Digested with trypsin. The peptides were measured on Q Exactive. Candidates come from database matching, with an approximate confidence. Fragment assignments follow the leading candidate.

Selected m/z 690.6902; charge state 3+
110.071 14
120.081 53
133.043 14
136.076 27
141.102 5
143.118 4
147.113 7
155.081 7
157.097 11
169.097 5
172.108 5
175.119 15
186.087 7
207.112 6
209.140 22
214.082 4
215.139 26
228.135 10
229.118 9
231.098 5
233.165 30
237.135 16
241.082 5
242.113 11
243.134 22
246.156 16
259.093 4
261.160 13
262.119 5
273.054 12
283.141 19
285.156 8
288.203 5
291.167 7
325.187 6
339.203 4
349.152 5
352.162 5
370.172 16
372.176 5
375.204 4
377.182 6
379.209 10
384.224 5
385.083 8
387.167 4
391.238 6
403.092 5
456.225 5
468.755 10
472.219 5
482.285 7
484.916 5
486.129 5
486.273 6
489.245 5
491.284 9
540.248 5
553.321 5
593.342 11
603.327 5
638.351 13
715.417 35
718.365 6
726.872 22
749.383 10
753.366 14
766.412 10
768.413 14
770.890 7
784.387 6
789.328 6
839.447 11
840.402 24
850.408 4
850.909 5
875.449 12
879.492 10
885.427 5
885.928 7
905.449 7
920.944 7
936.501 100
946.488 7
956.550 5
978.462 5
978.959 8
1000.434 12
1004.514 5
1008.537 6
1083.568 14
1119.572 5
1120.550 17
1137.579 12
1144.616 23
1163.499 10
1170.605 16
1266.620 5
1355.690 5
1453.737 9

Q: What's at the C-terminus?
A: R (arginine).

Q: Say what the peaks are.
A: 110.071 -> imm. H, 120.081 -> imm. F, 157.097 -> b2, 175.119 -> y1, 242.113 -> int. SPG, 283.141 -> int. PGQ, 285.156 -> int. GLN, 288.203 -> y2, 349.152 -> int. NFS, 370.172 -> int. SPGQ, 375.204 -> int. LNF, 379.209 -> int. AH(+57.02)L, 384.224 -> b4, 468.755 -> y8^2, 482.285 -> y3, 553.321 -> y4, 718.365 -> y13-17^2, 726.872 -> y13^2, 768.413 -> y6, 839.447 -> y7, 936.501 -> y8, 1083.568 -> y9, 1170.605 -> y10, 1355.690 -> y12

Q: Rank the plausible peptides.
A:
1) VGLNFSPGQSFPASQAH(+57.02)LR - 90%

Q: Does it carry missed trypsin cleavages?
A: It has none.

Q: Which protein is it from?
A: Alpha-2-macroglobulin (A2M, Q7SIH1, Bos taurus), residues 568 to 586.

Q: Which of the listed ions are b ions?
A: b2 and b4.